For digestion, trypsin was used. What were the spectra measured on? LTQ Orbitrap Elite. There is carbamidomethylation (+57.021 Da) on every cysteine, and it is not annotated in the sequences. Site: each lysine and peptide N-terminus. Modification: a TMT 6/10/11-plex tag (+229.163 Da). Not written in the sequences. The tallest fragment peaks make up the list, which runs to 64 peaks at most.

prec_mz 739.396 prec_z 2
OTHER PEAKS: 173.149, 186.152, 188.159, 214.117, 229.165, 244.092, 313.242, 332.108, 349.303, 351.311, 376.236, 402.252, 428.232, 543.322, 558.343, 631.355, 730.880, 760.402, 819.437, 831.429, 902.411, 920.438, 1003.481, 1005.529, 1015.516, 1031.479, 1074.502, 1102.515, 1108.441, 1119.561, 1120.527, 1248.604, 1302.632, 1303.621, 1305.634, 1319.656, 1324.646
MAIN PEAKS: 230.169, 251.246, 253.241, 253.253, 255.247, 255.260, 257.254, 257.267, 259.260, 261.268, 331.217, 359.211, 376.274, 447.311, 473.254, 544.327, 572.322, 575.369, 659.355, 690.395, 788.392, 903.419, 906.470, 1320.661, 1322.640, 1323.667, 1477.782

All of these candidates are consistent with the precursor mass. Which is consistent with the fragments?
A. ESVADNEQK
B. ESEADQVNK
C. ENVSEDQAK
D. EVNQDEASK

Which one? C, ENVSEDQAK. Matches among the b and y ions: 3 for A, 3 for B, 15 for C and 5 for D.

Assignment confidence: confident
Annotation: 230.169 [whole tag]; 331.217 [a1]; 332.108 [SED internal]; 359.211 [b1]; 376.274 [y1]; 447.311 [y2]; 473.254 [b2]; 544.327 [a3]; 558.343 [y3-NH3]; 572.322 [b3]; 575.369 [y3]; 631.355 [a4]; 659.355 [b4]; 690.395 [y4]; 730.880 [p-NH3++]; 760.402 [a5]; 788.392 [b5]; 819.437 [y5]; 903.419 [b6]; 906.470 [y6]; 1003.481 [a7]; 1005.529 [y7]; 1031.479 [b7]; 1102.515 [b8]; 1477.782 [p]